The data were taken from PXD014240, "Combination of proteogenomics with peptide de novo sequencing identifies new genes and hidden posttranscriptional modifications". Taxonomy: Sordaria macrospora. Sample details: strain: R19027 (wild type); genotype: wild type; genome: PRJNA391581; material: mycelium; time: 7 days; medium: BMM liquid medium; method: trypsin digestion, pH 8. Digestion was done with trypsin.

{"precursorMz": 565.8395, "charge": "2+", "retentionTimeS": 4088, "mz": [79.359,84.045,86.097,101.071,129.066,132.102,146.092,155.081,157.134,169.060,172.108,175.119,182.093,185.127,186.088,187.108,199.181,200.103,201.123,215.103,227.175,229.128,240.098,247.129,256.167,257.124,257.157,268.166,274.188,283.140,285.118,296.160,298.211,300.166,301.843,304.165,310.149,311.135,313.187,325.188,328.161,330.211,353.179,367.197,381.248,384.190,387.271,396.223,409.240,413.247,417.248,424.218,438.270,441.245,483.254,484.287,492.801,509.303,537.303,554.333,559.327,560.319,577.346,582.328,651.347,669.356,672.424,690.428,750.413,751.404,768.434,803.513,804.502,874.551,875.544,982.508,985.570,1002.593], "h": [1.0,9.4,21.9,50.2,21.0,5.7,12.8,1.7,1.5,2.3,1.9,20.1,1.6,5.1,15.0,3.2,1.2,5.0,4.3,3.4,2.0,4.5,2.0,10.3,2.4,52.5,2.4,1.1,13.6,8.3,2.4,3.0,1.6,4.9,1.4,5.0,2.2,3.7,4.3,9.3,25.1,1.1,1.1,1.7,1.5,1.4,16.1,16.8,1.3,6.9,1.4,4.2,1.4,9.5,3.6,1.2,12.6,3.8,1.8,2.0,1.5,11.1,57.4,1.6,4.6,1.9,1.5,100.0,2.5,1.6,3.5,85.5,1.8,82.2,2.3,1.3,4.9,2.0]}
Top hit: AGQALLW(kyn)LVR
ID confidence: 90%
Modified residues: oxidation to kynurenine on W7; Elemental formula: C52H87N15O13; Monoisotopic mass: 1129.6608 Da; Matched intensity: 81%; Source protein: Glycolipid transfer protein domain-containing protein (SMACR_01205, A0A8S8ZVZ2); Protein's organism: Sordaria macrospora; Neutral mass: 1129.664 Da
Fragment annotation: y5 at 690.428, y6 at 803.513, y7 at 874.551, y4 at 577.346, b3 at 257.124, a2 at 101.071, b4 at 328.161, imm. L/I at 86.097, b2 at 129.066, y1 at 175.119, y3 at 387.271, internal GQ at 186.088, y2 at 274.188, y4-NH3 at 560.319, b5 at 441.245, imm. Q-NH3 at 84.045, a5 at 413.247, internal AL at 185.127, internal QA at 200.103, internal LW(kyn) at 304.165, a4 at 300.166, a3 at 229.128, internal QAL at 313.187, b5-NH3 at 424.218, b4-NH3 at 311.135, y2-NH3 at 257.157, b4-H2O at 310.149, b6 at 554.333, b3-NH3 at 240.098, internal LL at 227.175, internal QA-CO at 172.108, b6-NH3 at 537.303, internal ALL at 298.211, internal AL-CO at 157.134, internal LLW(kyn) at 417.248, internal LL-CO at 199.181